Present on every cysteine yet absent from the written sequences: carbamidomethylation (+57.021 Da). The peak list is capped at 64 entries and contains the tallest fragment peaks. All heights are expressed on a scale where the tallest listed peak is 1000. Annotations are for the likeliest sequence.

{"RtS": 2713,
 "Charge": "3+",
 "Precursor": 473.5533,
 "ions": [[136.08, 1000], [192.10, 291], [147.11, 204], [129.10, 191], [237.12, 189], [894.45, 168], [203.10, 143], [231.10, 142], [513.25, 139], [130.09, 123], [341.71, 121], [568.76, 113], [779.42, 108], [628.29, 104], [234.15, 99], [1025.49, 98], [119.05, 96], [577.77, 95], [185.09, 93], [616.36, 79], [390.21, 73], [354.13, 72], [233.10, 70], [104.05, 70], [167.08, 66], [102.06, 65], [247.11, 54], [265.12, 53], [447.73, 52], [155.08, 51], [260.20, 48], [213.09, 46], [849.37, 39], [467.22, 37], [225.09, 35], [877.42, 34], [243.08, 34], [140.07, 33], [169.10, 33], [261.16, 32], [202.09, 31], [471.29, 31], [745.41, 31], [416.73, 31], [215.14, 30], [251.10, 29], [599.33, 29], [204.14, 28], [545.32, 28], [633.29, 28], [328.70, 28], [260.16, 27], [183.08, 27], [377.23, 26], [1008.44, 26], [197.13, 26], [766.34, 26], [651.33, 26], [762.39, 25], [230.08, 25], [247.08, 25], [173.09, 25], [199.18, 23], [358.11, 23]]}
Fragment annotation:
147.11,y1 +K
545.32,y5
616.36,y6 +A
779.42,y7 +Y
390.21,y7 2+
894.45,y8 +D
447.73,y8 2+
1025.49,y9 +M
513.25,y9 2+
577.77,y10 2+ +E
628.29,y11 2+ +T
265.12,b2 +YT
129.10,y1-H2O
130.09,y1-NH3
599.33,y6-NH3
762.39,y7-NH3
877.42,y8-NH3
568.76,y10-H2O 2+
247.11,b2-H2O
237.12,a2
203.10,int. TE-CO
213.09,int. TE-H2O
231.10,int. TE
247.08,int. MD
102.06,imm. E
104.05,imm. M
136.08,imm. Y
Assignment: YTEMDYARAGNK
ID confidence: near certain
Chemical formula: C60H91N17O21S
Calculated monoisotopic mass: 1417.6296 Da
Error: +6.0 ppm
Matched intensity: 66%
Bonds covered: 8 of 11
From protein: mRNA turnover protein 4 homolog (MRTO4, Q9UKD2)
Species: Homo sapiens
Precursor neutral mass: 1417.638 Da
Order not fixed by the main ion series: R8-N11

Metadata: The material is from Homo sapiens. The enzyme used for digestion was trypsin. Fragmentation: HCD.